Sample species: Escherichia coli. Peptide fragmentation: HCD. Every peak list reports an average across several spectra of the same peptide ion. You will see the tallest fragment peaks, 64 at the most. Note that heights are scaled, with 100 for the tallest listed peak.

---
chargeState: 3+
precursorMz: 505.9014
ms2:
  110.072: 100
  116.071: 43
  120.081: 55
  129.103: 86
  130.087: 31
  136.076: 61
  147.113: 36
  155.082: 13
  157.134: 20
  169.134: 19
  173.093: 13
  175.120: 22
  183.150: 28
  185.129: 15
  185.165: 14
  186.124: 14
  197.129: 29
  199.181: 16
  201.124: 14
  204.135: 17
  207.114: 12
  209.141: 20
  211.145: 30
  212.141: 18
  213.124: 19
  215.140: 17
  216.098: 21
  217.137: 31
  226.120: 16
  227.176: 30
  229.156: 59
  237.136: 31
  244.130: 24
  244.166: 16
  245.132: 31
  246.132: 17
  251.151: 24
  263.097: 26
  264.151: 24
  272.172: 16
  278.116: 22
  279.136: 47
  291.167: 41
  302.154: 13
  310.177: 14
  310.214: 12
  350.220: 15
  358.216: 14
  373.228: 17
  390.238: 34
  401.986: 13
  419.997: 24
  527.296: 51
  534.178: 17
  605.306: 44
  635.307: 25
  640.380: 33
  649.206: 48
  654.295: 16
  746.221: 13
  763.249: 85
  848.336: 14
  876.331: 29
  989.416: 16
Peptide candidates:
1. C[Pyro-carbamidomethyl]FENDNIIHVSGK [near certain, 99%]
Modifications: cyclised carbamidomethylation on C1 | Calculated mass: 1514.6824 Da | Bonds covered: 9 of 12 | Source protein: Ribosome-binding ATPase YchF (ychF, P0ABU2) | Position in protein: 106-118 | Protein's organism: Escherichia coli
Annotated peaks: y_1 = 147.113 | y_2 = 204.135 | y_3 = 291.167 | y_4 = 390.238 | y_5 = 527.296 | y_5^2+ = 264.151 | y_6 = 640.380 | b_4 = 534.178 | b_5 = 649.206 | b_6 = 763.249 | b_7 = 876.331 | b_8 = 989.416 | y_1-18 = 129.103 | y_1-17 = 130.087 | y_2-18 = 186.124 | b_6-17 = 746.221 | a_7 = 848.336 | internal VSG-18 = 226.120 | internal VSG = 244.130 | internal IHV = 350.220 | immonium H = 110.072 | immonium F = 120.081